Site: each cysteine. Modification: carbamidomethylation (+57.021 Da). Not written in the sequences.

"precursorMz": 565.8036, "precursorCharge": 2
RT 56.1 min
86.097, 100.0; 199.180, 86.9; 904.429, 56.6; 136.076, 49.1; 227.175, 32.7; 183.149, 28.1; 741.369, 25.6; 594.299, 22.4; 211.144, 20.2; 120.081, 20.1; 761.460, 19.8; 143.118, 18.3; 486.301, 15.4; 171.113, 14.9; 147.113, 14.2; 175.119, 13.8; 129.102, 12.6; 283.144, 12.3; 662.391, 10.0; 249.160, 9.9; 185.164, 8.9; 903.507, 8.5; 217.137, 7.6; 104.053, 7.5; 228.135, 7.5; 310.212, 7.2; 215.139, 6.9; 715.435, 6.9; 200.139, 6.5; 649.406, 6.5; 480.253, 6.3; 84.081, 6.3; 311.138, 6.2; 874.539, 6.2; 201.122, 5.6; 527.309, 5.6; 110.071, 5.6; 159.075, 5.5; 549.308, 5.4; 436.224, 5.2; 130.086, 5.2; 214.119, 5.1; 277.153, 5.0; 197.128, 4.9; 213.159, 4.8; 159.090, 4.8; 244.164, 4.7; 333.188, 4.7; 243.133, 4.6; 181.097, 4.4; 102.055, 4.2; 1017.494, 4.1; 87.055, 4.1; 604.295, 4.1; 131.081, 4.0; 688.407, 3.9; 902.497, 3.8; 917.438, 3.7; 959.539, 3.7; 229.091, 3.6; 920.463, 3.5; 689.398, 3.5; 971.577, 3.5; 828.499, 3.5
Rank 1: LLYFNFTGR, probability 0.65 or LIYFNFTGR, probability 0.35
I/L variants: identical fragment masses.
Fragment annotation (top candidate):
L/I immonium	86.10
a(2)	199.18
y(7)	904.43
Y immonium	136.08
b(2)	227.18
y(6)	741.37
y(5)	594.30
F immonium	120.08
y(1)	175.12
internal YF-CO	283.14
internal LY-CO	249.16
y(4)	480.25
internal YF	311.14
internal TG	159.08
internal LY	277.15
y(3)	333.19
N immonium	87.06
internal TG-CO	131.08

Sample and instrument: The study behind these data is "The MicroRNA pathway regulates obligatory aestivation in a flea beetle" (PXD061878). Biological source: Psylliodes chrysocephalus. Conditions of this sample: material: whole body, adult females (pool of 4). Protease: trypsin. Run on Q Exactive, fragmented with HCD.